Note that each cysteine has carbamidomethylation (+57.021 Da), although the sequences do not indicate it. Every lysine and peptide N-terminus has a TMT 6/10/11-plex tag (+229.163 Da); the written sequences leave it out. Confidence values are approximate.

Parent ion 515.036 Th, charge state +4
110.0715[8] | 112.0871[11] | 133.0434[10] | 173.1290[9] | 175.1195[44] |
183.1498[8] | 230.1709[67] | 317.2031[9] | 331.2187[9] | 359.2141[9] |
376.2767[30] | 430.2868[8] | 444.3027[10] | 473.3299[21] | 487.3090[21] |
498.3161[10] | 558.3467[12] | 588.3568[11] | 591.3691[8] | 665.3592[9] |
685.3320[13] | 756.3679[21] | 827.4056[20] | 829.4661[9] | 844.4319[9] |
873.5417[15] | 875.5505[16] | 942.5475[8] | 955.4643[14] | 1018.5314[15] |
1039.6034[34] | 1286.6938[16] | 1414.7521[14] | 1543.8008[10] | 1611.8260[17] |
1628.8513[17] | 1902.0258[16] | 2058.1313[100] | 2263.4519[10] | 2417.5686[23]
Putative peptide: SIGTCNRPLGAGEALRR
P(correct): 99%
Calculated mass: 2056.1163 Da
Bonds covered: 10 of 16
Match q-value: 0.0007
Taxon: Homo sapiens
Observed mass: 2056.115 Da
Order not fixed by the main ion series: C5-R7, G10-A14
Fragment ions:
112.0871,imm R-NH3
133.0434,imm C(cam)
175.1195,y1
230.1709,whole tag
317.2031,b1
331.2187,y2
430.2868,b2
444.3027,y3
487.3090,b3
498.3161,y4-NH3
588.3568,b4
829.4661,y8
942.5475,y9
1018.5314,b7
1039.6034,y10

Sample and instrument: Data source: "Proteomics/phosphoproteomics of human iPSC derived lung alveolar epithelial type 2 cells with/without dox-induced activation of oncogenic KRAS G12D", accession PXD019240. Species of origin: Homo sapiens. Recorded for this sample: strain: iPSC line with NKX2-1 GFP and SFTPC tdTomato reporters; material: iPSC-derived alveolar epithelial type 2 cells; genotype: doxycycline-inducible KRAS G12D in AAVS1; extract: whole proteome; tmt mix: doxycycline vs vehicle. Digestion protease: trypsin. The peptides were measured on Q Exactive HF-X. Multiply charged fragments may be listed at their singly charged m/z, since the data were charge-deconvoluted.